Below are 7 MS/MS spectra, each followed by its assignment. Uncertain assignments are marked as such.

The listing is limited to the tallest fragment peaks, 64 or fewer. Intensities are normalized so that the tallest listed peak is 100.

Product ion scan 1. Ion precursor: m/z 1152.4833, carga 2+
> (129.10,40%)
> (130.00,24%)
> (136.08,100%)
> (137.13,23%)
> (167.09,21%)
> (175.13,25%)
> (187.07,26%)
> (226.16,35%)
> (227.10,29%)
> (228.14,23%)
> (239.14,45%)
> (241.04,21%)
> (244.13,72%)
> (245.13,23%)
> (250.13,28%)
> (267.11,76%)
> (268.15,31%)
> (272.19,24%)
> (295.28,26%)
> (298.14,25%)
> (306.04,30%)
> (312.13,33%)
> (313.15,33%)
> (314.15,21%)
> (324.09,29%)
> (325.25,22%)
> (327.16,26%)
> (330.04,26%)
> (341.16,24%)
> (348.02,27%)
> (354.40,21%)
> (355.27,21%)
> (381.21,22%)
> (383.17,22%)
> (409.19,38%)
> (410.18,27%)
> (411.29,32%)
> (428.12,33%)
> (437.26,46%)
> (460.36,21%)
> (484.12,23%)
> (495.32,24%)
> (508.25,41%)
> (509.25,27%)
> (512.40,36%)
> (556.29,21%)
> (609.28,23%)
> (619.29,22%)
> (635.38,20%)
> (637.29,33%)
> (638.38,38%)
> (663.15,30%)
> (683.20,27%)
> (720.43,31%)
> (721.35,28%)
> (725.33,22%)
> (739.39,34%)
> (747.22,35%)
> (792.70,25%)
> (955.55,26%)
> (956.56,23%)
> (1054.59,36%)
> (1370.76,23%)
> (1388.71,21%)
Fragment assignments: no ion series assigned
Proposed peptides: no reliable match

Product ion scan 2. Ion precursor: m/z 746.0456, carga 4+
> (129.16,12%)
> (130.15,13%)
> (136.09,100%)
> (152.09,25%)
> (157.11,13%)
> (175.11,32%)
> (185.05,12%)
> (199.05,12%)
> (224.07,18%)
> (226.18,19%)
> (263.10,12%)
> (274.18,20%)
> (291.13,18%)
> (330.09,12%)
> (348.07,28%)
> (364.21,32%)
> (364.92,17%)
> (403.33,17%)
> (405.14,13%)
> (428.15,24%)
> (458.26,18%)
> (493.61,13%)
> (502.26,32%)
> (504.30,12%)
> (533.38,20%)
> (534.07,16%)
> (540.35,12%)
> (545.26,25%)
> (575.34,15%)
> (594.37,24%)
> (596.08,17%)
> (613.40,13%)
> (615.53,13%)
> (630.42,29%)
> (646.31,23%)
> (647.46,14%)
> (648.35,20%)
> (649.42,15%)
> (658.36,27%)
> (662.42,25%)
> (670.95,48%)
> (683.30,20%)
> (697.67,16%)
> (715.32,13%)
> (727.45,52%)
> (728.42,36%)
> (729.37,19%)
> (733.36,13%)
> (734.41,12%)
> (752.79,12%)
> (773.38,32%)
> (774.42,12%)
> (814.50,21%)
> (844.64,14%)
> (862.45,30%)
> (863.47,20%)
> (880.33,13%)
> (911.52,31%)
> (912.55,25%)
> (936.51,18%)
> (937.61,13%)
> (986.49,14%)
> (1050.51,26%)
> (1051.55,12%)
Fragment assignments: [(157.11, "y1-H2O"), (175.11, "y1"), (226.18, "b2-H2O"), (274.18, "y2"), (364.21, "y6 2+"), (403.33, "y3"), (502.26, "y4"), (575.34, "b5"), (613.40, "y5-NH3"), (630.42, "y5"), (646.31, "b6"), (715.32, "b7-H2O"), (727.45, "y6"), (733.36, "b7"), (814.50, "y7"), (862.45, "b8"), (863.47, "b8 M+1"), (911.52, "y8"), (1050.51, "b10"), (1051.55, "b10 M+1")]
Proposed peptides:
  SRDESASETST[+79.9663]PS[+79.9663]EHS[+79.9663]AAPSPQVEVR [less likely, 35%]
  SRDESASETS[+79.9663]T[+79.9663]PSEHS[+79.9663]AAPSPQVEVR [less likely, 15%]
  SRDESASETS[+79.9663]T[+79.9663]PS[+79.9663]EHSAAPSPQVEVR [less likely, 10%]
  SRDESASET[+79.9663]ST[+79.9663]PSEHS[+79.9663]AAPSPQVEVR [less likely, 5%]
Localization is not certain.

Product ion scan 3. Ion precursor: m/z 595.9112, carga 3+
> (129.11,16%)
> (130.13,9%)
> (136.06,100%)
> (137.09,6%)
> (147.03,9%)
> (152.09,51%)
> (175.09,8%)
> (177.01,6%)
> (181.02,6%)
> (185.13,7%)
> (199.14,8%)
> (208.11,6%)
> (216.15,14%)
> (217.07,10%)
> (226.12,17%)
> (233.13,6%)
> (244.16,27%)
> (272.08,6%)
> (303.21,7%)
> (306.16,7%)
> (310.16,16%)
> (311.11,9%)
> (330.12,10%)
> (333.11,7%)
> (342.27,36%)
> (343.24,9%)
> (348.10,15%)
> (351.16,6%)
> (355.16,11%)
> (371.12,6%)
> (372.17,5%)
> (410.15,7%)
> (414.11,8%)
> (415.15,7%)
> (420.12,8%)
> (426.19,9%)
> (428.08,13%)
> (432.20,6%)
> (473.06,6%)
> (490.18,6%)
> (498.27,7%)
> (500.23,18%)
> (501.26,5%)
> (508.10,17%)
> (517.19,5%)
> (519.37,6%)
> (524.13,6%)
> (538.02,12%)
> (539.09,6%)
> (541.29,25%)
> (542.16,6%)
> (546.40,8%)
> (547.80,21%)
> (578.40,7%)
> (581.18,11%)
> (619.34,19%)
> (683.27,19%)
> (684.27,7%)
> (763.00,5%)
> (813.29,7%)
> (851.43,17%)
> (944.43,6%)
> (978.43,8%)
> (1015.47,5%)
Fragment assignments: [(129.11, "y1-H2O"), (147.03, "y1"), (152.09, "b3 2+"), (199.14, "b2-NH3"), (216.15, "b2"), (226.12, "y2-H2O"), (244.16, "y2"), (303.21, "b3"), (355.16, "y3-NH3"), (414.11, "b4-H2O"), (426.19, "y4-NH3"), (432.20, "b4"), (500.23, "y5"), (501.26, "y5 M+1"), (813.29, "y8-H3PO4"), (1015.47, "y10-H3PO4")]
Proposed peptides:
  SQSELQSDDS[+79.9663]EGAQPK [more likely than not, 70%]
  SQSELQS[+79.9663]DDSEGAQPK [less likely, 30%]
Localization is not certain.

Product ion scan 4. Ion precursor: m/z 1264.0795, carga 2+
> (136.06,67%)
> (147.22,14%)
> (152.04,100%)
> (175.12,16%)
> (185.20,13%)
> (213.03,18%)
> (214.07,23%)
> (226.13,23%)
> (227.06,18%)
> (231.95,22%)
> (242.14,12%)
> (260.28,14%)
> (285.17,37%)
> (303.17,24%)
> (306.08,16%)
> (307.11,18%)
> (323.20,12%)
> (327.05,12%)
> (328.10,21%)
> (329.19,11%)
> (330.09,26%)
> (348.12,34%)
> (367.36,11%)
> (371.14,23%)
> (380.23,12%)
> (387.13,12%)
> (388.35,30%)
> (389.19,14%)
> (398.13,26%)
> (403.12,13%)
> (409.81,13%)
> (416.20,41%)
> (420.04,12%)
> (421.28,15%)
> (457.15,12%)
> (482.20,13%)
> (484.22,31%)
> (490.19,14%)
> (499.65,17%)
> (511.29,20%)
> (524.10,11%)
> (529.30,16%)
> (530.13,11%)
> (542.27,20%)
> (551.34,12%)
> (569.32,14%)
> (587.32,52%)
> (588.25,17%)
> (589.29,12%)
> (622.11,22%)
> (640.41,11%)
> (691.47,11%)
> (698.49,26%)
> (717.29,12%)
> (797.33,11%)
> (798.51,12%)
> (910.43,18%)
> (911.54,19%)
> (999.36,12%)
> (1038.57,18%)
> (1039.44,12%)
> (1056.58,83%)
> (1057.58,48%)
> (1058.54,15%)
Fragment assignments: [(147.22, "y1"), (214.07, "b3-H2O"), (231.95, "b3"), (242.14, "y2-H2O"), (260.28, "y2"), (285.17, "b4-H2O"), (303.17, "b4"), (389.19, "y3"), (398.13, "b5-H2O"), (416.20, "b5"), (490.19, "y4"), (511.29, "b6-H2O"), (529.30, "b6"), (569.32, "y5-H2O"), (587.32, "y5"), (588.25, "y5 M+1"), (640.41, "b7-NH3"), (1038.57, "y9-H2O"), (1039.44, "y9-H2O M+1"), (1056.58, "y9"), (1057.58, "y9 M+1")]
Proposed peptides:
  SGSALLQSQSST[+79.9663]EDPKDEPTELK [less likely, 25%]
  SGSALLQSQSS[+79.9663]TEDPKDEPTELK [less likely, 25%]
  SGSALLQSQS[+79.9663]STEDPKDEPTELK [less likely, 20%]
  SGSALLQS[+79.9663]QSSTEDPKDEPTELK [less likely, 15%]
Localization is not certain.

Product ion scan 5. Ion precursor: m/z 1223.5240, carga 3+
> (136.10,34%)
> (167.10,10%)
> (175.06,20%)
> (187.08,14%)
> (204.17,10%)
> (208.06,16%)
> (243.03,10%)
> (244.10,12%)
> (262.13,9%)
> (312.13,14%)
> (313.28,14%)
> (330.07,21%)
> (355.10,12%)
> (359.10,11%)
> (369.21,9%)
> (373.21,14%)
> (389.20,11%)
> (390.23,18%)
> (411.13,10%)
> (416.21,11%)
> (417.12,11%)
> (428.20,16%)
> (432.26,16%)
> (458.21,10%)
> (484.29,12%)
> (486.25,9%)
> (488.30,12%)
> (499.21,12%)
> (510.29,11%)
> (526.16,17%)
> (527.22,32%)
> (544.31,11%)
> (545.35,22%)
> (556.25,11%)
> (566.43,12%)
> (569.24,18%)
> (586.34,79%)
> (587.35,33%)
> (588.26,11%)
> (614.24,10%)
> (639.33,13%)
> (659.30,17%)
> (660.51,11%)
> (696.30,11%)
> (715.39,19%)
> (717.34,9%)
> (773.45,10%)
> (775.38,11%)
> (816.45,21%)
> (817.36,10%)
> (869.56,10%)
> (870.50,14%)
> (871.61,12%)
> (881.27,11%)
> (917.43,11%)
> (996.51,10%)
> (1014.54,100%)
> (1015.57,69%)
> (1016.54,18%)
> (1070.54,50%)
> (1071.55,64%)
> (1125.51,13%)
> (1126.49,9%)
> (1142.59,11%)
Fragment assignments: no ion series assigned
Proposed peptides: no reliable match

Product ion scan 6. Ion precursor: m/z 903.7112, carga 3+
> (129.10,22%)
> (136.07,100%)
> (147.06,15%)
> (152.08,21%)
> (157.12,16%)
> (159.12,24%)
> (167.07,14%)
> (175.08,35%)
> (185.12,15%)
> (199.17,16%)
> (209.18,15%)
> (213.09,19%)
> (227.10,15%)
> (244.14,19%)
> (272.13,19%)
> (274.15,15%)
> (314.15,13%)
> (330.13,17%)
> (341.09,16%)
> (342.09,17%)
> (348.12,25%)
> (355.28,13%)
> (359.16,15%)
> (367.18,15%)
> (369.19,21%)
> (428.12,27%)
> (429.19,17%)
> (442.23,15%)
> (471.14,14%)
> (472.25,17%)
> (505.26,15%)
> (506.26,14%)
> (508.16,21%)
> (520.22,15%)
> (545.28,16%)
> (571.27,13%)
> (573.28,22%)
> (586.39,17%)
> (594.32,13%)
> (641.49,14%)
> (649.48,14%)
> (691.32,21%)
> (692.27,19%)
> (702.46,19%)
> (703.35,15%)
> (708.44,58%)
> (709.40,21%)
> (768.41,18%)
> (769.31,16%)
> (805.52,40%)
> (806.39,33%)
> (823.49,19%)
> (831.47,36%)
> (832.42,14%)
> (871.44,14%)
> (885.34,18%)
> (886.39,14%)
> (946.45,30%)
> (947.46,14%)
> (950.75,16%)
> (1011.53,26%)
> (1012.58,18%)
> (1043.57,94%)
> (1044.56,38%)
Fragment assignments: no ion series assigned
Proposed peptides: unassigned

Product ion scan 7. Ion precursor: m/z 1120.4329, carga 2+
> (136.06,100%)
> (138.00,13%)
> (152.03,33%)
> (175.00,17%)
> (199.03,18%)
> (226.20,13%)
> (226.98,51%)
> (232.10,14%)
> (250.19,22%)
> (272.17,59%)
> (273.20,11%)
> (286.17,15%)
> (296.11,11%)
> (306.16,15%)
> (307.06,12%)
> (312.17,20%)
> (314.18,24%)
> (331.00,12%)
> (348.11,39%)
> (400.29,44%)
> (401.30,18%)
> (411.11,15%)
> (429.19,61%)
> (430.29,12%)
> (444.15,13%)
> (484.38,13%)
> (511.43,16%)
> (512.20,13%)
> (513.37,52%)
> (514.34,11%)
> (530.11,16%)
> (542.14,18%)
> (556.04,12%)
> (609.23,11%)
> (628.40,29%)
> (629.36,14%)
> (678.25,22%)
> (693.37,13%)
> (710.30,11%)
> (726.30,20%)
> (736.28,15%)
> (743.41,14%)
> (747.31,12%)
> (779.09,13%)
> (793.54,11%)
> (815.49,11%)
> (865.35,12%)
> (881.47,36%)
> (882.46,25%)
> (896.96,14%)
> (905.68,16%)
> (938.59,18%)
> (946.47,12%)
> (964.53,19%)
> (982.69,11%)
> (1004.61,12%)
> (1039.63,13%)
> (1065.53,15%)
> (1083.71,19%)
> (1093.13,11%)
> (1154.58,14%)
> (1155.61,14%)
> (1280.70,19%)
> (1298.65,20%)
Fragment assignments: no ion series assigned
Proposed peptides: no confident match

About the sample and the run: Origin (species): Mus musculus. Measurements were performed with Orbitrap Fusion Lumos as the instrument. Fragments were measured at unit resolution, so match them within 0.5 m/z.